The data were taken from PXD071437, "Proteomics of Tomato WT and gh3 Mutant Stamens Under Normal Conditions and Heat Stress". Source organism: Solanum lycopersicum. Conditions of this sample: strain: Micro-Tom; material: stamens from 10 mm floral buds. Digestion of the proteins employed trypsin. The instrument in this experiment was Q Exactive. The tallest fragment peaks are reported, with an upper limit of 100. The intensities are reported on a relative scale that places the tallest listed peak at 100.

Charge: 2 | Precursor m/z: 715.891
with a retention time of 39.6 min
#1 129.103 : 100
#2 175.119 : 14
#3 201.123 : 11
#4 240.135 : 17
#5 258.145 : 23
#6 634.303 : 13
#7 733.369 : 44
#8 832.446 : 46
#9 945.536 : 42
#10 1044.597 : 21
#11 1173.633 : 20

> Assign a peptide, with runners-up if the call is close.
KEEVIVVTEQEK (prob. 99%)

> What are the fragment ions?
{"634.30": "y5", "733.37": "y6", "832.45": "y7", "945.54": "y8", "1044.60": "y9", "1173.63": "y10", "258.15": "b2", "129.10": "y1-H2O", "240.14": "b2-H2O", "201.12": "VT internal"}

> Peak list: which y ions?
y5, y6, y7, y8, y9 and y10.

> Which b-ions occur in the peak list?
b2.

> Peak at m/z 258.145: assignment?
The ion b2 gives the peak at m/z 258.145; it corresponds to the first 2 residues (KE), charge 1+.

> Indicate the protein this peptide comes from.
DNA/pantothenate metabolism flavoprotein C-terminal domain-containing protein (A0A3Q7GZP9), residues 329 to 340 (not unique: other genes encoding it, 1).